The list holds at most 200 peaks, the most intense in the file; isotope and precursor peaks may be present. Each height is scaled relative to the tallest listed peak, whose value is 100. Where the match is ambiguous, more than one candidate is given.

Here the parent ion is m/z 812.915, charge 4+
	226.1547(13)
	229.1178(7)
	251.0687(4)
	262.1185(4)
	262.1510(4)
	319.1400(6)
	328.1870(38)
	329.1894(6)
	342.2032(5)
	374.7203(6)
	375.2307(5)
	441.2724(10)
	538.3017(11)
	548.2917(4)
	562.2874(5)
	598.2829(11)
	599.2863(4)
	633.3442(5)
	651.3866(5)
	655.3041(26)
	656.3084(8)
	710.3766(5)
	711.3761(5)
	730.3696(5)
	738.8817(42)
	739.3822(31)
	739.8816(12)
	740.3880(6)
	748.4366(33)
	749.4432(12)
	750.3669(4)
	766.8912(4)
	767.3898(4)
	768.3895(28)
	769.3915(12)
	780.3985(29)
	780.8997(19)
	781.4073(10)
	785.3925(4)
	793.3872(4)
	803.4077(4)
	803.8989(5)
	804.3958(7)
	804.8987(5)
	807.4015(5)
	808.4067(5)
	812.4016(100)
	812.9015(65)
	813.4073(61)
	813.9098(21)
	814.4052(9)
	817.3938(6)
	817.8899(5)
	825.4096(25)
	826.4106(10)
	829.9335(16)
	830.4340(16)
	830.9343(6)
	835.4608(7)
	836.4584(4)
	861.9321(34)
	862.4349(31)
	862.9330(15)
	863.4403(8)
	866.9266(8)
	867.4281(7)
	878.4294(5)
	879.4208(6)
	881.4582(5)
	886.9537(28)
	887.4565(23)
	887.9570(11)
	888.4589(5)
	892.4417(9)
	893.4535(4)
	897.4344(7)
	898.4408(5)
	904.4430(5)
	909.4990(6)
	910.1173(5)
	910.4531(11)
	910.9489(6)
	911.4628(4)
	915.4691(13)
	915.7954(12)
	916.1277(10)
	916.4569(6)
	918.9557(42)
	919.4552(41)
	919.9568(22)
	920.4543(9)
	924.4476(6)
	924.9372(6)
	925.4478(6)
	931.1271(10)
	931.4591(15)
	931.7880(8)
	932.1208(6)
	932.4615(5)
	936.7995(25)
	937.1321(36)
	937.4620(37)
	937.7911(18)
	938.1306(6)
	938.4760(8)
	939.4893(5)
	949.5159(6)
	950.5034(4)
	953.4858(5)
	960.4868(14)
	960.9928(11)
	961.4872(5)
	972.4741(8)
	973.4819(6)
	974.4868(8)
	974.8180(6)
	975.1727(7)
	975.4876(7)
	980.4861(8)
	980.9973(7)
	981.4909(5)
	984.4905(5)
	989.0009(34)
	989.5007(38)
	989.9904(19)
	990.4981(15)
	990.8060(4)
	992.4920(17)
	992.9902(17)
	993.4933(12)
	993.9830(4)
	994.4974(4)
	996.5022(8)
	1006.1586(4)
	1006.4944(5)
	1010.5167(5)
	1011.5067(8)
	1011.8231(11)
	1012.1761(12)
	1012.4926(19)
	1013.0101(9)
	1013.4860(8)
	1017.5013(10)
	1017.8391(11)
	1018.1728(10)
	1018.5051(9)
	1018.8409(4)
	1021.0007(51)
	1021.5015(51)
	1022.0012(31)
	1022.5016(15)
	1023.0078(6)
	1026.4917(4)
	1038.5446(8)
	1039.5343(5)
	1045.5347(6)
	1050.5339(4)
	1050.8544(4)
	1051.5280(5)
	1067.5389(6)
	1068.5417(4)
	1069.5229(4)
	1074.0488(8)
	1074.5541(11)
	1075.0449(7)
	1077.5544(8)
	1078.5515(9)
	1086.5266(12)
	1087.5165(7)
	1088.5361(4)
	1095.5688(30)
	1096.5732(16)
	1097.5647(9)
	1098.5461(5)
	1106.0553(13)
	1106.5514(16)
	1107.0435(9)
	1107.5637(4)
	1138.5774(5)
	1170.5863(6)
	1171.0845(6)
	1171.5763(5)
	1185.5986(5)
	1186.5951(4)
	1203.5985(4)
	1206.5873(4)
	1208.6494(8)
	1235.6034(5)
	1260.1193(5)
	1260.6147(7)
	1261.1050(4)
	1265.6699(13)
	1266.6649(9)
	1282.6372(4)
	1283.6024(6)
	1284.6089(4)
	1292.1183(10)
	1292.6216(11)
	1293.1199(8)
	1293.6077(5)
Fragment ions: 262.1510 [y2+ +SR], 375.2307 [y3+ +I], 538.3017 [y4+ +Y], 651.3866 [y5+ +I], 748.4366 [y6+ +P], 374.7203 [y6++], 835.4608 [y7+ +S], 949.5159 [y8+ +N], 1077.5544 [y9+ +Q], 710.3766 [y12++ +GRE], 738.8817 [y13++ +G], 861.9321 [y15++ +VM[+15.9949]], 918.9557 [y16++ +N], 992.4920 [y17++ +F], 1021.0007 [y18++ +G], 1106.0553 [y20++ +GL], 1170.5863 [y21++ +E], 1292.1183 [y23++ +NE], 936.7995 [y25+++ +PK], 974.4868 [y26+++ +L], 1017.5013 [y27+++ +E], 1050.5339 [y28+++ +V], 328.1870 [b3+ +VVE], 441.2724 [b4+ +L], 909.4990 [b8+], 1038.5446 [b9+ +E], 1095.5688 [b10+ +G], 548.2917 [b10++], 1208.6494 [b11+ +L], 1265.6699 [b12+ +G], 633.3442 [b12++], 886.9537 [b16++], 915.4691 [b17++ +G], 1086.5266 [b20++ +GRE], 904.4430 [b25+++], 996.5022 [b27+++ +YI], 730.3696 [y13-NH3++], 803.4077 [y14-H2O++], 803.8989 [y14-NH3++], 829.9335 [y15-CH4SO++], 910.4531 [y16-NH3++], 960.4868 [y17-CH4SO++], 989.0009 [y18-CH4SO++], 1012.4926 [y18-NH3++], 1074.0488 [y20-CH4SO++], 1138.5774 [y21-CH4SO++], 1260.1193 [y23-CH4SO++], 1283.6024 [y23-NH3++], 1078.5515 [b10-NH3+], 878.4294 [b16-NH3++], 1013.0101 [b19-H2O++], 808.4067 [precursor-H2O++++], 226.1547 [internal PK], 229.1178 [internal VE], 262.1185 [internal FN], 319.1400 [internal GFN], 342.2032 [internal VEL], 598.2829 [internal PKNEE], 655.3041 [internal PKNEEG], 329.1894 [b3+ isotope], 599.2863 [internal PKNEE isotope], 656.3084 [internal PKNEEG isotope], 739.3822 [y13++ isotope], 739.8816 [y13++ 2nd isotope], 740.3880 [y13++ 3rd isotope], 749.4432 [y6+ isotope], 804.3958 [y14-NH3++ isotope], 804.8987 [y14-NH3++ 2nd isotope], 830.4340 [y15-CH4SO++ isotope], 830.9343 [y15-CH4SO++ 2nd isotope], 836.4584 [y7+ isotope], 862.4349 [y15++ isotope], 862.9330 [y15++ 2nd isotope], 863.4403 [y15++ 3rd isotope], 887.4565 [b16++ isotope], 887.9570 [b16++ 2nd isotope], 888.4589 [b16++ 3rd isotope], 910.9489 [y16-NH3++ isotope], 919.4552 [y16++ isotope], 919.9568 [y16++ 2nd isotope], 920.4543 [y16++ 3rd isotope], 937.1321 [y25+++ isotope], 937.4620 [y25+++ 2nd isotope], 937.7911 [y25+++ 3rd isotope], 960.9928 [y17-CH4SO++ isotope], 961.4872 [y17-CH4SO++ 2nd isotope], 974.8180 [y26+++ isotope], 989.5007 [y18-CH4SO++ isotope], 992.9902 [y17++ isotope], 993.4933 [y17++ 2nd isotope], 1017.8391 [y27+++ isotope], 1018.1728 [y27+++ 2nd isotope], 1018.5051 [y27+++ 3rd isotope], 1021.5015 [y18++ isotope], 1022.0012 [y18++ 2nd isotope], 1022.5016 [y18++ 3rd isotope], 1074.5541 [y20-CH4SO++ isotope], 1096.5732 [b10+ isotope], 1106.5514 [y20++ isotope], 1107.0435 [y20++ 2nd isotope], 1171.0845 [y21++ isotope], 1171.5763 [y21++ 2nd isotope], 1260.6147 [y23-CH4SO++ isotope], 1266.6649 [b12+ isotope], 1292.6216 [y23++ isotope], 1293.1199 [y23++ 2nd isotope]
Candidates, best first:
1. VVELPKNEEGLGFNVM[+15.9949]GGREQNSPIYISR: secure, 99%
Matched intensity: 62%
Bond coverage: 22 of 28
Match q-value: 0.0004
Precursor neutral mass: 3247.631 Da
Order not shown by the fragments: P5-K6, N7-E8, V15-M16, G18-E20, S28-R29

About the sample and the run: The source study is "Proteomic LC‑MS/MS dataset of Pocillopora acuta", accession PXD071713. Sampled organism(s): Pocillopora acuta. The study asks which coral proteins change at the onset of metamorphosis, from swimming planula to the metamorphosis-committed settler (stage 4). Pools of larvae from distinct brooding Pocillopora acuta parent colonies were sampled at both stages to consider maternal carry-over effects. Recorded for this sample: material: whole larvae (pool of 10); time: planula larva. Digestion was done with trypsin. The mass spectrometer used was Q Exactive HF, with HCD as the fragmentation method.